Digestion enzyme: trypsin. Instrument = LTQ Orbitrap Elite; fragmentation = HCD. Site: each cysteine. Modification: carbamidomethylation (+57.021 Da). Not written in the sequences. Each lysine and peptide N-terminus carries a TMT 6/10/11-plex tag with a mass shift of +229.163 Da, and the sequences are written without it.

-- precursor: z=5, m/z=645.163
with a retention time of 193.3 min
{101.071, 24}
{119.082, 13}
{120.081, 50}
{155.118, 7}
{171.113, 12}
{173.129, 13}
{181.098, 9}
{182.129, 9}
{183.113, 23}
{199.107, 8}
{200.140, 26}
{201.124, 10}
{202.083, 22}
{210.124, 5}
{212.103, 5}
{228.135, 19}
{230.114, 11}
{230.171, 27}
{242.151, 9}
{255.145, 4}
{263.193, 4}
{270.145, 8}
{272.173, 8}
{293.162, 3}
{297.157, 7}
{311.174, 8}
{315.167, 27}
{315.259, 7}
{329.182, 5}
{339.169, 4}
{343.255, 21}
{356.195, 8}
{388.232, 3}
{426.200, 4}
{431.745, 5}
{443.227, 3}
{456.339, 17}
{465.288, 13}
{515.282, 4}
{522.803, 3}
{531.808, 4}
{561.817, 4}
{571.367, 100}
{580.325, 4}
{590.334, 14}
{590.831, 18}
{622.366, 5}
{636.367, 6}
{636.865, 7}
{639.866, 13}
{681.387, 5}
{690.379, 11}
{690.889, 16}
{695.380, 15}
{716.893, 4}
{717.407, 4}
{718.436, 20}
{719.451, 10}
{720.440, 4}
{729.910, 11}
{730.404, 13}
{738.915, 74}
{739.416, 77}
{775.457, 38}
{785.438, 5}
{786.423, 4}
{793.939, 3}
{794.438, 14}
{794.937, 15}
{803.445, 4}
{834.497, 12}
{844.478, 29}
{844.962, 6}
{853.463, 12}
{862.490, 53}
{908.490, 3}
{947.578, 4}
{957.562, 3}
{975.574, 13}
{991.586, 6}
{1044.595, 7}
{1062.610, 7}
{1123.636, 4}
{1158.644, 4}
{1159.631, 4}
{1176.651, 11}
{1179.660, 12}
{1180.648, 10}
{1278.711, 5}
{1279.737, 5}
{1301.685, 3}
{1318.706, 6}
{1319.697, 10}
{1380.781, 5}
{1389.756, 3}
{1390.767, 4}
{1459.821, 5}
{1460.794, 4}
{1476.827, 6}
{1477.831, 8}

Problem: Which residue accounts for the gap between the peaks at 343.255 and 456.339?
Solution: A gap of 113.084 fits leucine or isoleucine (L/I), residue mass 113.084.

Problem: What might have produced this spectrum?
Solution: LLDFGSLSNLQVTQPTVGMNFKTPR
Conf.: 99%
Other contenders: nothing close

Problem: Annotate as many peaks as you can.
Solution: 101.071 Q immonium, 120.081 F immonium, 171.113 internal PT-CO, 173.129 internal SL-CO, 181.098 internal PT-H2O, 183.113 internal SL-H2O, 199.107 internal PT, 200.140 internal NL-CO, 201.124 internal SL, 202.083 internal SN, 212.103 internal TQ-H2O, 228.135 internal NL, 230.114 internal TQ, 230.171 intact tag, 242.151 internal LQ, 255.145 y2-NH3, 272.173 y2, 297.157 internal LSN-H2O, 311.174 internal QVT-H2O, 315.167 internal LSN, 315.259 a1, 329.182 internal QVT, 343.255 b1, 356.195 y3-NH3, 443.227 internal SNLQ, 456.339 b2, 561.817 y7(2+), 571.367 b3, 590.334 y8(2+), 590.831 y8(2+) M+1, 639.866 y9(2+), 681.387 y10-H2O(2+), 718.436 b4, 729.910 y11-H2O(2+), 730.404 y11-NH3(2+), 738.915 y11(2+), 739.416 y11(2+) M+1, 775.457 b5, 793.939 y12-H2O(2+), 794.438 y12-NH3(2+), 794.937 y12-NH3(2+) M+1, 834.497 a6, 844.478 b6-H2O, 844.962 y13-NH3(2+), 853.463 y13(2+), 862.490 b6, 947.578 a7, 957.562 b7-H2O, 975.574 b7, 991.586 y6, 1044.595 b8-H2O, 1062.610 b8, 1158.644 b9-H2O, 1159.631 b9-NH3, 1176.651 b9, 1179.660 y8, 1180.648 y19(2+), 1278.711 y9, 1476.827 y11, 1477.831 y11 M+1

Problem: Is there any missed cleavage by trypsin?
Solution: 1, on the C-terminal side of K22.